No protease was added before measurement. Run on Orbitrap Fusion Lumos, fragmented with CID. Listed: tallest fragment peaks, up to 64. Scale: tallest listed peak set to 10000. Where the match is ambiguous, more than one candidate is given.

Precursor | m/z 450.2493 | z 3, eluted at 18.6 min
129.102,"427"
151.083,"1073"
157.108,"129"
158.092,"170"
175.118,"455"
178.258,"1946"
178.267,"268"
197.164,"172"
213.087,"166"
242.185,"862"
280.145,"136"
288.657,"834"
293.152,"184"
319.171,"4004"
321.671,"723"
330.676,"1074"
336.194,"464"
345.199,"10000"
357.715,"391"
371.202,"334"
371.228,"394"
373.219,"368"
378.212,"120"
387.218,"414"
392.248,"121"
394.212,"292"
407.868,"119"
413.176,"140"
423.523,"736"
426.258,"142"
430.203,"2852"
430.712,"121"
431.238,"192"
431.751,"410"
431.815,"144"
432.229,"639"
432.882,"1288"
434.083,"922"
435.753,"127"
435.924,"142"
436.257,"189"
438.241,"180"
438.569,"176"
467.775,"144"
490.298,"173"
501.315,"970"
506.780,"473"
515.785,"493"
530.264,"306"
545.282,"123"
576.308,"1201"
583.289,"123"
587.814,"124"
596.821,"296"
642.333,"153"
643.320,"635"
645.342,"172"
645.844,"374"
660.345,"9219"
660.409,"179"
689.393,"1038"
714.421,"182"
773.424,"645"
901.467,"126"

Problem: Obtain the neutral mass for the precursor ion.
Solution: 1347.726 Da [(m/z − 1.00728) × 3].

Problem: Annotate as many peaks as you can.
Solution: 151.08 y3-H2O^2 | 157.11 y1-H2O | 158.09 y1-NH3 | 175.12 y1 | 213.09 internal-PD | 242.19 internal-LK | 280.15 y5-NH3^2 | 288.66 y5^2 | 319.17 y3 | 321.67 b5-H2O^2 | 330.68 b5^2 | 336.19 y6-H2O^2 | 345.20 y6^2 | 371.23 internal-LKE | 378.21 b6-H2O^2 | 387.22 b6^2 | 430.20 y4-H2O | 431.24 b3-NH3 | 506.78 b8-H2O^2 | 515.79 b8^2 | 576.31 y5 | 587.81 b10^2 | 596.82 y10^2 | 642.33 b5-H2O | 643.32 b5-NH3 | 660.35 b5 | 689.39 y6 | 773.42 b6 | 901.47 y8

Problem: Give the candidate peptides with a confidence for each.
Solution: RYKPDLKEGSR
Probability: 99%